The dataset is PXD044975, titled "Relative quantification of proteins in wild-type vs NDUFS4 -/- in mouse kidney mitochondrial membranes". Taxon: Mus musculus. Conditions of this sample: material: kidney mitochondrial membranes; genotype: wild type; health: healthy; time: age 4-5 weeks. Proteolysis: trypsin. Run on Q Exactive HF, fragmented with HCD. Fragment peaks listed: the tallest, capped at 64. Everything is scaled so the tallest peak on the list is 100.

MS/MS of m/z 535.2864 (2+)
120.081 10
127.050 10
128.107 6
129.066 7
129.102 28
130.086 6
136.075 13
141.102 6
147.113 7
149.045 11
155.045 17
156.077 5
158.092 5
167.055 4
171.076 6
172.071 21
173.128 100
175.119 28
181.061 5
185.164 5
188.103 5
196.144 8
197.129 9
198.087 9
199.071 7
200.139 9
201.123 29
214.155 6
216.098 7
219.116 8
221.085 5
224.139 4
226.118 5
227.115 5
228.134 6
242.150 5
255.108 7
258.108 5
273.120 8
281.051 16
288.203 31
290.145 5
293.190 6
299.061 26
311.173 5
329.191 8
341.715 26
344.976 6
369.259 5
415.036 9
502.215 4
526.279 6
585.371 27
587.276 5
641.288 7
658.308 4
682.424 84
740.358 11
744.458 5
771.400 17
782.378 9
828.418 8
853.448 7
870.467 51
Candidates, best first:
1. GNTDPPTVIR	very high
Elemental formula: C45H76N14O16; Calculated mass: 1068.5564 Da; Mass error: +1.8 ppm; Share of listed intensity explained: 32%; Cleavages seen: 6 of 9; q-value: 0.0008; From protein: Low-density lipoprotein receptor-related protein 2 (Lrp2, A2ARV4); Position in protein: 2309-2318; Protein's organism: Mus musculus; Precursor neutral mass: 1068.558 Da; Termini: one end was not made by the enzyme
Annotated peaks: 682.42 y(6) | 288.20 y(2) | 175.12 y(1) | 585.37 y(5) | 341.72 y(6) 2+ | 172.07 b(2) | 155.05 b(2)-NH3 | 273.12 b(3) | 255.11 b(3)-H2O | 293.19 y(5) 2+ | 526.28 precursor-H2O 2+ | 369.26 y(3)-H2O | 158.09 y(1)-NH3